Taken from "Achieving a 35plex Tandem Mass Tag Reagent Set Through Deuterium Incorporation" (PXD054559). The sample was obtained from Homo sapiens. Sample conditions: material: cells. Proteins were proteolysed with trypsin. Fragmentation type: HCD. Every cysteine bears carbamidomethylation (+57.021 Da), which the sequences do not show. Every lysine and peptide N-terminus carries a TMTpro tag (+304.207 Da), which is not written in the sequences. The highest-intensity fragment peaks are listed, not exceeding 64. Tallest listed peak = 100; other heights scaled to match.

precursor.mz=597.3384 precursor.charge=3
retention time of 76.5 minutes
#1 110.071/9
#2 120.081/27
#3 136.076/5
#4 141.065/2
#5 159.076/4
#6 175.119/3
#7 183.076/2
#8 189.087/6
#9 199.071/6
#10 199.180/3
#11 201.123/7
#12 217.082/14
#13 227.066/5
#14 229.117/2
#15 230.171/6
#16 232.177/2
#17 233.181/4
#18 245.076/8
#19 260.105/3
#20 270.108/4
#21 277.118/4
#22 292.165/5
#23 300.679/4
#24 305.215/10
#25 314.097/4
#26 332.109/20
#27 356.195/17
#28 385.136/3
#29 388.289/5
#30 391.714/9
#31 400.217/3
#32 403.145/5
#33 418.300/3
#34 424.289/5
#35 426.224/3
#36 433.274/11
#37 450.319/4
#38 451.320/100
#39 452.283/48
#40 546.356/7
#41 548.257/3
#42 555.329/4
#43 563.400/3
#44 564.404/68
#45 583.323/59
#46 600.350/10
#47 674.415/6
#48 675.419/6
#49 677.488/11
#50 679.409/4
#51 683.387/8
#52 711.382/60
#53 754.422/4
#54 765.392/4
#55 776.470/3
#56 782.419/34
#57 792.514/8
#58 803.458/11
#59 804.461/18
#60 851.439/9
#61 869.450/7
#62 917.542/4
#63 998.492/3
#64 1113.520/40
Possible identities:
1) FMQASEDLLK (0.99)
Modifications: only the fixed ones | Formula: C68[13C]14H134N14[15N]4O23S | Calculated monoisotopic mass: 1788.9941 Da | Precursor mass error: -0.4 ppm | Bonds covered: 9 of 9 | Observed mass: 1788.993 Da
Ions assigned: 120.081 Imm-F; 141.065 internal AS-H2O; 159.076 internal AS; 189.087 internal SE-CO; 199.071 internal SE-H2O; 201.123 internal DL-CO; 217.082 internal SE; 227.066 internal ED-H2O; 229.117 internal DL; 245.076 internal ED; 260.105 internal MQ; 305.215 tag ion; 314.097 internal SED-H2O; 332.109 internal SED; 403.145 internal ASED; 424.289 a1; 451.320 y1; 452.283 b1; 555.329 a2; 564.404 y2; 583.323 b2; 677.488 y3; 683.387 a3; 711.382 b3; 754.422 a4; 765.392 b4-NH3; 782.419 b4; 792.514 y4; 851.439 b5-H2O; 869.450 b5; 998.492 b6; 1113.520 b7